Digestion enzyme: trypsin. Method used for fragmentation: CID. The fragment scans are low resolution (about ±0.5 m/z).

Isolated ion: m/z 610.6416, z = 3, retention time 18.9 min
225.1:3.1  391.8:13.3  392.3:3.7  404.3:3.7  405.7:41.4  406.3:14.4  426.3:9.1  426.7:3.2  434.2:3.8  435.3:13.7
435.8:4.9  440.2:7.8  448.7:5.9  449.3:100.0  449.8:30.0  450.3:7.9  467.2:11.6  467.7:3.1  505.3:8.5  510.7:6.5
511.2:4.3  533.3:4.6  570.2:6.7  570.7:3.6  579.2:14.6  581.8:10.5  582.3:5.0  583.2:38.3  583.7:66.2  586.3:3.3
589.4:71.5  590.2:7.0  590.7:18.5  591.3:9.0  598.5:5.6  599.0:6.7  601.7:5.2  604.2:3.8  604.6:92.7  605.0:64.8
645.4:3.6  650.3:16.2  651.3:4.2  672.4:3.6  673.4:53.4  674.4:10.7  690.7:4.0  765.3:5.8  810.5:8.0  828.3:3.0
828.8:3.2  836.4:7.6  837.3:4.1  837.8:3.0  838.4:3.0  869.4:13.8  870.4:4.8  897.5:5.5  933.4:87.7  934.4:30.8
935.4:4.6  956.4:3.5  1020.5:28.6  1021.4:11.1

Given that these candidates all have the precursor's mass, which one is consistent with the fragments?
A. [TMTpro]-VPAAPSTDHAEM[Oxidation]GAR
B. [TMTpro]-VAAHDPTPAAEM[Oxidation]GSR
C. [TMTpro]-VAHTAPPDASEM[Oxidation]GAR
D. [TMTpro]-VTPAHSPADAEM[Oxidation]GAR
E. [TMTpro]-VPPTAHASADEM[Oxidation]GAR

The peptide is [TMTpro]-VTPAHSPADAEM[Oxidation]GAR (D). Looking at matched b and y ions, we get 7 for A, 6 for B, 8 for C, 20 for D and 9 for E.

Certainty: confident, 99%
Fragment ions: b1 404.3; b5^2 405.7; b6^2 449.3; y9^2 467.2; b2 505.3; y10^2 510.7; b8^2 533.3; y5 579.2; b9-18^2 581.8; b9^2 590.7; precursor-18^3 604.6; a4 645.4; y6 650.3; y6 M+1 651.3; b4 673.4; b4 M+1 674.4; y7 765.3; b5 810.5; b14^2 828.3; y8 836.4; y8 M+1 837.3; a6 869.4; b6 897.5; y9 933.4; y9 M+1 934.4; y10 1020.5; y10 M+1 1021.4